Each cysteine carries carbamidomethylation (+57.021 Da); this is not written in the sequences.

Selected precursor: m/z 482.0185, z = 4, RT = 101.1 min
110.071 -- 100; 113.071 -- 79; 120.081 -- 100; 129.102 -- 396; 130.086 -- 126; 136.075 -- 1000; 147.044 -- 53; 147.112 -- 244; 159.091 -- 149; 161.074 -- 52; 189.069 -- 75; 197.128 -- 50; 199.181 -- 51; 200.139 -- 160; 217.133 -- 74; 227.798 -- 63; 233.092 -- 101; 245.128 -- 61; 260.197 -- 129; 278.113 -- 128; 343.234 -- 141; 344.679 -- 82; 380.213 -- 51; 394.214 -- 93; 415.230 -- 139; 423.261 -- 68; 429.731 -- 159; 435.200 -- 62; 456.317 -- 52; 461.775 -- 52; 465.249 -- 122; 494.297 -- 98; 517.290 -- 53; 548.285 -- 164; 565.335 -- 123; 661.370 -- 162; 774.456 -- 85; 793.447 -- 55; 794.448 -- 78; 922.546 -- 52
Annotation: 147.112: y1, 343.234: y3, 456.317: y4, 245.128: b4++, 344.679: b6++, 394.214: b7++, 429.731: b8++, 465.249: b9++, 129.102: y1-H2O, 130.086: y1-NH3, 110.071: immonium H, 159.091: immonium W
Proposed peptide: THIHQAVAAAPWWLPVK
Chance of being right: 0.99
Competing matches: none
Modifications: none; Theoretical neutral mass: 1924.0472 Da; Share of listed intensity explained: 34%; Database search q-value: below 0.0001; From protein: Formylglycine-generating enzyme (Sumf1, Q8R0F3); Residues: 166-182

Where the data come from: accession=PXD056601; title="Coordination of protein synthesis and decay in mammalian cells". This sample is of Mus musculus origin. The study asks how changes in global protein synthesis rates alter protein degradation and dilution rates in mammalian cells. It combines live-cell imaging and modelling with label-free proteomics of mouse fibroblasts (NIH/3T3) and mouse embryonic stem cells (CGR8) treated with cycloheximide or DMSO vehicle. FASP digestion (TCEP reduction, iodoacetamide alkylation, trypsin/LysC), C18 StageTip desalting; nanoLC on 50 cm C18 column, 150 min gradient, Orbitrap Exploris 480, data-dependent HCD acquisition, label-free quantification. Digestion of the proteins employed trypsin. Spectra were acquired by HCD fragmentation; the instrument was Orbitrap Exploris 480.